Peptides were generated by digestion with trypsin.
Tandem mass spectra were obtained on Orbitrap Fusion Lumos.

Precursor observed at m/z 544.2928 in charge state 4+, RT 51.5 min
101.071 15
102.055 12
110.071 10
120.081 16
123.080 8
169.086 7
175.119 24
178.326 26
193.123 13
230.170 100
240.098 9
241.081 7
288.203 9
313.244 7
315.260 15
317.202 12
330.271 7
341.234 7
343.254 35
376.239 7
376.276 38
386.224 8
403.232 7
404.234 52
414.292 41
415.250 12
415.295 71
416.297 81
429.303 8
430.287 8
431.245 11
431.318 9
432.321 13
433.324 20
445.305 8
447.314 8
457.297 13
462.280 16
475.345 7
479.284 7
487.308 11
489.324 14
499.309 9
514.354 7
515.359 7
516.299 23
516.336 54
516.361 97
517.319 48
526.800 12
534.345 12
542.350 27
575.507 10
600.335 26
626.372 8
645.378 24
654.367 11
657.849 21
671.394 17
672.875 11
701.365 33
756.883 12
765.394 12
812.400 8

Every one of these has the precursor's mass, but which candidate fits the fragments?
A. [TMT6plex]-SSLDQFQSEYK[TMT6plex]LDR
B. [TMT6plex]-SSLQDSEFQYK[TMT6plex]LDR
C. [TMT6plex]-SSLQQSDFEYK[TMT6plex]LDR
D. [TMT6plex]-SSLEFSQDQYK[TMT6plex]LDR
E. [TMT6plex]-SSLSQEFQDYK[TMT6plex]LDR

Candidate C: [TMT6plex]-SSLQQSDFEYK[TMT6plex]LDR. Looking at matched b and y ions, we get 7 for A, 8 for B, 12 for C, 6 for D and 6 for E.

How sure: 0.99
Identified fragments:
175.119 → y1 +R
403.232 → y3 +LD
462.280 → y5(2+) +YK[TMT6plex]
526.800 → y6(2+) +E
600.335 → y7(2+) +F
657.849 → y8(2+) +D
701.365 → y9(2+) +S
765.394 → y10(2+) +Q
317.202 → b1 +[TMT6plex]-S
404.234 → b2 +S
517.319 → b3 +L
645.378 → b4 +Q
756.883 → y10-NH3(2+)
386.224 → b2-H2O
499.309 → b3-H2O
376.239 → a2
489.324 → a3
101.071 → imm. Q
102.055 → imm. E
120.081 → imm. F
230.170 → intact tag